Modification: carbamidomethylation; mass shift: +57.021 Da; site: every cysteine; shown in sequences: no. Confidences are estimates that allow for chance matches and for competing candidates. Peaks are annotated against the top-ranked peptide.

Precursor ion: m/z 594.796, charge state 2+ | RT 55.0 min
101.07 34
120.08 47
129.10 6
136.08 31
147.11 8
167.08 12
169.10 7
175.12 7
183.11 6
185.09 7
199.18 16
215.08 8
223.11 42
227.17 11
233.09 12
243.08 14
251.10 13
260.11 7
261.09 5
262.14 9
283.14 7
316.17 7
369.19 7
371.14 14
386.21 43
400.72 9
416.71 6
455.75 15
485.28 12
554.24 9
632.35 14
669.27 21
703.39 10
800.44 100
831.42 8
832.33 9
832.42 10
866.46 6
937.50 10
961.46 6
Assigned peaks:
175.12 y1 +R
386.21 y4 +PGG
485.28 y5 +V
632.35 y6 +F
703.39 y7 +A
800.44 y8 +P
400.72 y8(2+)
261.09 b2 +EM
369.19 y4-17
243.08 b2-18
371.14 b3-18
233.09 a2
169.10 PA internal
260.11 MQ internal
316.17 PAF internal
101.07 immonium Q
120.08 immonium F
Rank 1: EMQPAFVPGGR [0.99]
Mods: none
Chemical formula: C52H81N15O15S
Share of listed intensity explained: 56%
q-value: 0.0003
Measured neutral mass: 1187.577 Da

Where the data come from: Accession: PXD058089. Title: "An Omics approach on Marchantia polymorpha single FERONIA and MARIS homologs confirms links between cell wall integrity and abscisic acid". The biological material was derived from Marchantia polymorpha. The study compares Marchantia polymorpha knock-down mutants of the FERONIA homolog (Mpfer-1) and the MARIS homolog (Mpmri-1) with wild-type Tak-1 and Tak-2 by transcriptomics and proteomics. It asks how these cell wall integrity components regulate defense and abscisic acid responses. Thalli with rhizoids ground, urea/DTT extraction, chloroform-methanol precipitation, trypsin digest; pooled library SCX StageTip fractionation; EASY-nLC 1200 C18 nanoLC, Q Exactive Plus, data-dependent Top15 HCD. The sample: run type: fraction series; material: thallus with rhizoids; pooled conditions: Tak-1, Tak-2, Mpfer-1, Mpmri-1; extract: strong cation exchange fractionation; fraction: SCX fraction 5. Proteolysis: trypsin. Acquired on Q Exactive Plus with HCD.